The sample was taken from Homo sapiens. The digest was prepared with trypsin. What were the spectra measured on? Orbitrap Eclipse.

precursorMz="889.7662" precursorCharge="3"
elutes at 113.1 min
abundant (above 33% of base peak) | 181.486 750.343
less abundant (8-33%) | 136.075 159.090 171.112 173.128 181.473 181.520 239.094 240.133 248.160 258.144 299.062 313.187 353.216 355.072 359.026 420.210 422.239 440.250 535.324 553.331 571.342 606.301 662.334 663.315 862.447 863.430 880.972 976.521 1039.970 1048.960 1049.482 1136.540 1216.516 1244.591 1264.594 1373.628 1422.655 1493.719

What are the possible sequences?
1) VASISLPTSC(cam)ASAGTQC(cam)LISGWGN(deam)TK (almost certain, 98%)

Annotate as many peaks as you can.
750.343 y7 | 863.430 y8 | 1136.540 y10 | 420.210 y4 | 1422.655 y13 | 663.315 y6 | 976.521 y9 | 248.160 y2 | 240.133 b3-H2O | 553.331 b6-H2O | 440.250 b5-H2O | 1048.960 y20++ | 258.144 b3 | 1264.594 y11 | 353.216 b4-H2O | 571.342 b6 | 171.112 b2 | 1039.970 y20-H2O++ | 1493.719 y14 | 159.090 immonium W

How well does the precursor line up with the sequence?
Since the calculated m/z is 889.7633, the error works out to +3.3 ppm.

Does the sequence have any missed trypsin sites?
Zero.

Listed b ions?
b2, b3 and b6.

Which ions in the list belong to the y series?
y2, y4, y6, y7, y8, y9, y10, y11, y13, y14 and y20.